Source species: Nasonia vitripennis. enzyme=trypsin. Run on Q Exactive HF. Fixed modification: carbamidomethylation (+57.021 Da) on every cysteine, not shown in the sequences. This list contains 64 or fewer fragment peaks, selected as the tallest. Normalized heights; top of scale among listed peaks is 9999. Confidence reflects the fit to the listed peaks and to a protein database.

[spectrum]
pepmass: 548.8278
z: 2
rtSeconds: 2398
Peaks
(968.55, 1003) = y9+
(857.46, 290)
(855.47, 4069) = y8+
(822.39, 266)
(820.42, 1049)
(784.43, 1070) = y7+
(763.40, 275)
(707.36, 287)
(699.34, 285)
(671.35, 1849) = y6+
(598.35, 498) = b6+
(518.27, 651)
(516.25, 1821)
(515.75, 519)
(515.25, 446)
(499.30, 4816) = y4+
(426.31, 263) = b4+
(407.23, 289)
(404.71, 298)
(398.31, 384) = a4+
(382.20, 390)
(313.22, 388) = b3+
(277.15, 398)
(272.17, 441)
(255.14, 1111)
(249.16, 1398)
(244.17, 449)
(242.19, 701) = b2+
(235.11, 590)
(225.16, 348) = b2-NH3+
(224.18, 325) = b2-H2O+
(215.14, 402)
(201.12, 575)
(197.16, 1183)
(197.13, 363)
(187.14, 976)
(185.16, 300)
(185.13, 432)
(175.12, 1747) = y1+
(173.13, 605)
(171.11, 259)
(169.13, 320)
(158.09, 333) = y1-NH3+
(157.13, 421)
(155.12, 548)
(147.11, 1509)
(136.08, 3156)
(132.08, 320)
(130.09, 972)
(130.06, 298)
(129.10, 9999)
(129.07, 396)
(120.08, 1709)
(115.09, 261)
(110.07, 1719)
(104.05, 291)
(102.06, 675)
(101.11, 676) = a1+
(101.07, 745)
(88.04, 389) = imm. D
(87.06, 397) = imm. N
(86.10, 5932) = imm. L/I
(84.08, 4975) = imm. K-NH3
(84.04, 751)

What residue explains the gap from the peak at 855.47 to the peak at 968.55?
The observed gap, 113.08, agrees with the residue mass of leucine or isoleucine (L/I), 113.08.

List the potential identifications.
* KIAIGDPLNR (0.99)

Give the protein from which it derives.
10-formyltetrahydrofolate dehydrogenase (100119020, A0A7M7G7T3), residues 733 to 742.

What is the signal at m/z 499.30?
m/z 499.30 is due to y4+, that is, the last 4 residues (PLNR), charge 1+.

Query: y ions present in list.
y1, y4, y6, y7, y8 and y9.